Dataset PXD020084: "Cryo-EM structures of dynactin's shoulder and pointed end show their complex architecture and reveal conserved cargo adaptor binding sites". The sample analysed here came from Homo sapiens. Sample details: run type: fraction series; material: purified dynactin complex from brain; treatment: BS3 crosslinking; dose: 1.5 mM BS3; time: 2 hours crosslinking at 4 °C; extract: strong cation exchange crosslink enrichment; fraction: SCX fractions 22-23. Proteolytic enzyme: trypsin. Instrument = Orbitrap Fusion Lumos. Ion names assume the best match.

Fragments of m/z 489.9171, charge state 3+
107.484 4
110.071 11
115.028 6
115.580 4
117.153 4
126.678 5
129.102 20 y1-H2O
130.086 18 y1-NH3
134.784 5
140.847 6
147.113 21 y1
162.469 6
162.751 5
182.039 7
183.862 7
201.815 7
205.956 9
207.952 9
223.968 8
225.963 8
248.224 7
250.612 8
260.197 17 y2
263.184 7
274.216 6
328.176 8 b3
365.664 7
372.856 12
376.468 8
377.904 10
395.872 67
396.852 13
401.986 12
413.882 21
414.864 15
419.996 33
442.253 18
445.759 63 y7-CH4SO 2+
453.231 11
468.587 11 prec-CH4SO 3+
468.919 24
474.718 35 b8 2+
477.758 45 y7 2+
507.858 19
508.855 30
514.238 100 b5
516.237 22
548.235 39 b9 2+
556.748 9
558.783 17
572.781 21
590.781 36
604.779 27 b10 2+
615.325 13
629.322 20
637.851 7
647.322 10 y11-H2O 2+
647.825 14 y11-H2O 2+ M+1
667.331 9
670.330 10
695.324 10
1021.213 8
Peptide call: RNGADYRDM(+15.99)ILK (prob. 99%)
Formula: C61H102N20O20S; Calculated mass: 1466.7300 Da; Precursor mass error: -0.4 ppm; Share of listed intensity explained: 41%; Neutral mass: 1466.729 Da